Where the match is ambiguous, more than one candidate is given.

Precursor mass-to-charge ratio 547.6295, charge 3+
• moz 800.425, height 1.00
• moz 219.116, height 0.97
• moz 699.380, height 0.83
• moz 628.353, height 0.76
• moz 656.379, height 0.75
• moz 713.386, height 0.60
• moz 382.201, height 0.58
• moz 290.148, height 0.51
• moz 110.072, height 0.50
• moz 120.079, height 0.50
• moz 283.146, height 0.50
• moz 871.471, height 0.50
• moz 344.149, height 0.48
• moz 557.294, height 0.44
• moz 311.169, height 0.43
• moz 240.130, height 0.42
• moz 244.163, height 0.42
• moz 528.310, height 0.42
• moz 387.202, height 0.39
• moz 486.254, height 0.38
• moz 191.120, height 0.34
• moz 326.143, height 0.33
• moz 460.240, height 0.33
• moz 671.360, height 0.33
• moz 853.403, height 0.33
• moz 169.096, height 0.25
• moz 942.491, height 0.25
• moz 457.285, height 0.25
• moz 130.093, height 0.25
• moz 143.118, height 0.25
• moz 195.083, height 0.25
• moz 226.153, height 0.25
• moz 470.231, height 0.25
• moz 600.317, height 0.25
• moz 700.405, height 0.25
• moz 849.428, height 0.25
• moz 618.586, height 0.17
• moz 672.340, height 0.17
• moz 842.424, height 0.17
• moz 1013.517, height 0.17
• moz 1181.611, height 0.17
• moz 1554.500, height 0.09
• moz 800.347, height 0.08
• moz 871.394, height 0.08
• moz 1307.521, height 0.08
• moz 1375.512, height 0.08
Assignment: FAVAAPAAAASGGAAAAAPK - 0.98
Molecular formula: C73H117N21O22 | Calculated mass: 1639.8682 Da | Precursor error: -0.9 ppm | Share of listed intensity explained: 51% | Precursor neutral mass: 1639.867 Da | Order not shown by the fragments: F1-A2, V3-A5, P6-A7, G13-A14, P19-K20
Ions assigned: immonium F (120.079), int AP (169.096), a2 (191.120), b2 (219.116), y2-H2O (226.153), y2 (244.163), int AAPA (311.169), y5 (457.285), y6 (528.310), b7 (628.353), y8 (656.379), b8 (699.380), y9 (713.386), y10 (800.425), y11 (871.471), y12 (942.491), y15 (1181.611)

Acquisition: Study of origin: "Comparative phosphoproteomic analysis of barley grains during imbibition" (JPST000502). Digested with trypsin. These spectra were measured on TripleTOF 5600.